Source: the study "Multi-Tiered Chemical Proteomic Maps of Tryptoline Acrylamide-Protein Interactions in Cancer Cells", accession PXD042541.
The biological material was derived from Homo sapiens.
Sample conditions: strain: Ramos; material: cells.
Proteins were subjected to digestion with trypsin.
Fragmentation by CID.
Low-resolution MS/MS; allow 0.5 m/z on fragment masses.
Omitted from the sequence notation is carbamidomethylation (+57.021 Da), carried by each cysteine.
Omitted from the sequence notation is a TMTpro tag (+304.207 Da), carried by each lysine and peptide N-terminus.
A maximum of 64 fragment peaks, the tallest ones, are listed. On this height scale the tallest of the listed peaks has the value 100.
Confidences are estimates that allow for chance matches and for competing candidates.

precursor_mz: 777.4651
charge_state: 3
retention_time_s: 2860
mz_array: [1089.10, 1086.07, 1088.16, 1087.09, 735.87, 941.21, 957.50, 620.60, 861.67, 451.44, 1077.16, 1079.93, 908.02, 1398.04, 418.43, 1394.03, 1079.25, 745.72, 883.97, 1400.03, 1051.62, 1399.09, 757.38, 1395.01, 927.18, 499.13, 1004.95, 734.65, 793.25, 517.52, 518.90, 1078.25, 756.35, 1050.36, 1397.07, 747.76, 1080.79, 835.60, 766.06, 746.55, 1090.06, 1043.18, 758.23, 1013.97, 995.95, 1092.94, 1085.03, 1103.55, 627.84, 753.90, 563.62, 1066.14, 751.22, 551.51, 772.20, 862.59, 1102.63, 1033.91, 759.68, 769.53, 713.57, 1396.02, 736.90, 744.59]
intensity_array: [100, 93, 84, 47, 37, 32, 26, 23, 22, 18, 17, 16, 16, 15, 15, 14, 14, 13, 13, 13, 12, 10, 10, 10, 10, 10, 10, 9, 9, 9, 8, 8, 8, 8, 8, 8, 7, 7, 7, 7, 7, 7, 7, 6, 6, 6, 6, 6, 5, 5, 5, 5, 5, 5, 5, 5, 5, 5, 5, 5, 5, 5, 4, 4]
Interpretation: LVTQDTENELKK
Match probability: 99%
Modifications: only the fixed ones | Matched intensity: 21% | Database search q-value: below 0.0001 | Precursor neutral mass: 2329.373 Da | Residues the ladder does not order: T3-Q4, T6-E7
Labelled peaks:
735.87,y(7)++
957.50,y(11)++
620.60,y(5)++
861.67,b(5)
451.44,y(1)
418.43,b(1)
883.97,y(2)
499.13,y(3)++
793.25,y(8)++
517.52,b(2)
563.62,y(4)++
862.59,b(5) isotope